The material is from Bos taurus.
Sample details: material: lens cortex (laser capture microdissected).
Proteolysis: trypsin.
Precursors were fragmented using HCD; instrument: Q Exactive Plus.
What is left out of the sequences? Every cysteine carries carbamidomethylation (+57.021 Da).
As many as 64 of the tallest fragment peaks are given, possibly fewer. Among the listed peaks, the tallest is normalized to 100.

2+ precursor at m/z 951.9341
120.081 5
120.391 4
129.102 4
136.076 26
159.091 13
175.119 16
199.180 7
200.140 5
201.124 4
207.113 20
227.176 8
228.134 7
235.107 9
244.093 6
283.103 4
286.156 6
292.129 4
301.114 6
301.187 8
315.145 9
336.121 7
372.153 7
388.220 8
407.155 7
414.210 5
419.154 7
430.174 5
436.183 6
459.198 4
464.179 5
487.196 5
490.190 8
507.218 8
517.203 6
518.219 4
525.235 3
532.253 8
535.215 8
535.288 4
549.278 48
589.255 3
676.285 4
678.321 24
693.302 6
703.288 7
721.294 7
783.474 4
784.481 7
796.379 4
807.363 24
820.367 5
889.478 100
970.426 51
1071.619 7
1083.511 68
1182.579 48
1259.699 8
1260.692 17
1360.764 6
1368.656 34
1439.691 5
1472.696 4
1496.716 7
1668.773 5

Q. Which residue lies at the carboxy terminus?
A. Arginine, written R.

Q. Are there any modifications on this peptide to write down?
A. The answer is no.

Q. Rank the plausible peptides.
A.
#1 AYGDGAWVLYEEPNYR (confidence 99%)

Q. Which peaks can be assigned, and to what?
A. 175.119 is y1 +R, 549.278 is y4 +PNY, 678.321 is y5 +E, 807.363 is y6 +E, 970.426 is y7 +Y, 1083.511 is y8 +L, 1182.579 is y9 +V, 1368.656 is y10 +W, 1439.691 is y11 +A, 1496.716 is y12 +G, 1668.773 is y14 +GD, 235.107 is b2 +AY, 292.129 is b3 +G, 407.155 is b4 +D, 464.179 is b5 +G, 535.215 is b6 +A, 721.294 is b7 +W, 820.367 is b8 +V, 532.253 is y4-NH3, 517.203 is b6-H2O, 703.288 is b7-H2O, 207.113 is a2, 436.183 is a5, 507.218 is a6, 693.302 is a7, 244.093 is internal DGA, 286.156 is internal WV, 301.114 is internal GDGA, 315.145 is internal GAW, 336.121 is internal YGD, 430.174 is internal DGAW, 136.076 is imm. Y, 159.091 is imm. W

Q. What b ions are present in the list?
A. b2, b3, b4, b5, b6, b7 and b8.

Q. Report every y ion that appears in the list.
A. y1, y4, y5, y6, y7, y8, y9, y10, y11, y12 and y14.

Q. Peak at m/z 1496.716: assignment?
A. m/z 1496.716 corresponds to y12, i.e. the last 12 residues (GAWVLYEEPNYR), charge 1+.

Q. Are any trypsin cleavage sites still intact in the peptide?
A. No.